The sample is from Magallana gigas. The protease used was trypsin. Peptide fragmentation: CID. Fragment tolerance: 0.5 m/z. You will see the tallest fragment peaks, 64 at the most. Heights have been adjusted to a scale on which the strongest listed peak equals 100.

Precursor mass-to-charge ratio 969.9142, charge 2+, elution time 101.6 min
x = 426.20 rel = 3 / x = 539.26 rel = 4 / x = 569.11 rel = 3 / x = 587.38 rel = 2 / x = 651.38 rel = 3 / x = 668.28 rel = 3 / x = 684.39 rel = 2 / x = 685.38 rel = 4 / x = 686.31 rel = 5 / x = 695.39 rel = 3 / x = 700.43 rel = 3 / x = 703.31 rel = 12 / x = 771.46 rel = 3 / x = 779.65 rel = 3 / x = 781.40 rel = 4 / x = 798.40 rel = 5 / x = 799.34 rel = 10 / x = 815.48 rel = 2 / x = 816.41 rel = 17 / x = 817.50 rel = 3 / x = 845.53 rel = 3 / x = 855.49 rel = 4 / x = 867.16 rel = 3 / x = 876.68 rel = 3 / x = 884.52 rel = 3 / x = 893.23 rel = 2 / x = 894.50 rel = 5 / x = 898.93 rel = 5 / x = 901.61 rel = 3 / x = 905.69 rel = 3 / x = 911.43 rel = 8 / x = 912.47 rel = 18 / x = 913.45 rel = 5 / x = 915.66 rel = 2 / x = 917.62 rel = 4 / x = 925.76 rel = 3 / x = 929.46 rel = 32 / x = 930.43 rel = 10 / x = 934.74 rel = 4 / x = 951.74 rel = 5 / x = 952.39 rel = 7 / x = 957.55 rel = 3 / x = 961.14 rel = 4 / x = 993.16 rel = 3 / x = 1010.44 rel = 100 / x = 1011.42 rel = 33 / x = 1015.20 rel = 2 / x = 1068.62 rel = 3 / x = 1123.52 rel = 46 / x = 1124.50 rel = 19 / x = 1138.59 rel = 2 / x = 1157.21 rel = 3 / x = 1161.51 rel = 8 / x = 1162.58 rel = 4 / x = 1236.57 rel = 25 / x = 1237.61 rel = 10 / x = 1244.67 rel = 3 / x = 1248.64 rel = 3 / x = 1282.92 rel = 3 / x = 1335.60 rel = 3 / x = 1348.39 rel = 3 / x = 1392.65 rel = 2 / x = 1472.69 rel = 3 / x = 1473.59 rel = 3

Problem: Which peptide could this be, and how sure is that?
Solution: NDDDSGVILPSMC(+57.02)EVC(+57.02)K
Posterior probability: 99%

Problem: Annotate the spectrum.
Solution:
b7-H2O: 685.38
b7-NH3: 686.31
y5: 695.39
b7: 703.31
b8-H2O: 798.40
b8-NH3: 799.34
b8: 816.41
b8 13C: 817.50
y15 2+: 855.49
b9-H2O: 911.43
b9-NH3: 912.47
b9: 929.46
b9 13C: 930.43
y8: 1010.44
y8 13C: 1011.42
y9: 1123.52
y9 13C: 1124.50
y10: 1236.57
y10 13C: 1237.61
b12: 1244.67
y11: 1335.60
y12: 1392.65

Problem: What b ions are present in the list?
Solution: b7, b8, b9 and b12.

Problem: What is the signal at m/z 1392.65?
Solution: It is y12 at m/z 1392.65: the last 12 residues (GVILPSMCEVCK), charge 1+.